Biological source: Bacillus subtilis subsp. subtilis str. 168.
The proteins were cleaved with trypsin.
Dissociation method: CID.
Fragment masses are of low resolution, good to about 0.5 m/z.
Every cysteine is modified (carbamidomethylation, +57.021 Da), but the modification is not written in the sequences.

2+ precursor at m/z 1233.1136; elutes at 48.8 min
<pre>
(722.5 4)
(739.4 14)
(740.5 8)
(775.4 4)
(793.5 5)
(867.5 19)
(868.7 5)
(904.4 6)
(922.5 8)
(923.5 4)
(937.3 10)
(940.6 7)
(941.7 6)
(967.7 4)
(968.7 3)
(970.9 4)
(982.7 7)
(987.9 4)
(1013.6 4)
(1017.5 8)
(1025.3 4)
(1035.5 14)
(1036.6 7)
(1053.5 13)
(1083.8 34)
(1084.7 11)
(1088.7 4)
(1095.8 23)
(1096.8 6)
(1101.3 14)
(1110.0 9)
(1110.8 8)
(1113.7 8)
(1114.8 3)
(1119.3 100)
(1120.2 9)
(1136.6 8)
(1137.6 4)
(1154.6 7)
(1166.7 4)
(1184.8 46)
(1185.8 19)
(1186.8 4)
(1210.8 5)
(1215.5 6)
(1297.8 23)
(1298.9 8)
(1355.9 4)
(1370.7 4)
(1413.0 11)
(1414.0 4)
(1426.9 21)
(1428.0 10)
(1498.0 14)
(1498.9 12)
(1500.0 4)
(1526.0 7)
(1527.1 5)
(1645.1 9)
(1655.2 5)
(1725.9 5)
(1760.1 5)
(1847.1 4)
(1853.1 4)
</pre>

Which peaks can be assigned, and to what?
967.7 y9
1095.8 y10 +K
1210.8 y11 +D
1413.0 y13 +TT
1526.0 y14 +I
1655.2 y15 +E
937.3 y17 2+ +FA
1088.7 y20 2+ +TSD
940.6 b9
1053.5 b10 +I
1154.6 b11 +T
1370.7 b13 +TD
1853.1 b17
1083.8 b20 2+ +SLL
1119.3 b21 2+ +A
722.5 b7-H2O
793.5 b8-H2O
922.5 b9-H2O
1035.5 b10-H2O
1136.6 b11-H2O
923.5 b9-H2O M+1
1036.6 b10-H2O M+1
1096.8 y10 M+1
1137.6 b11-H2O M+1
1414.0 y13 M+1
1527.1 y14 M+1

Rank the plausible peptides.
  GMTTSDFAEITTDKPEKSLLAPL - 99%

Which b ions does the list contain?
b9, b10, b11, b13, b17, b20 and b21.

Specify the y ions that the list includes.
y9, y10, y11, y13, y14, y15, y17 and y20.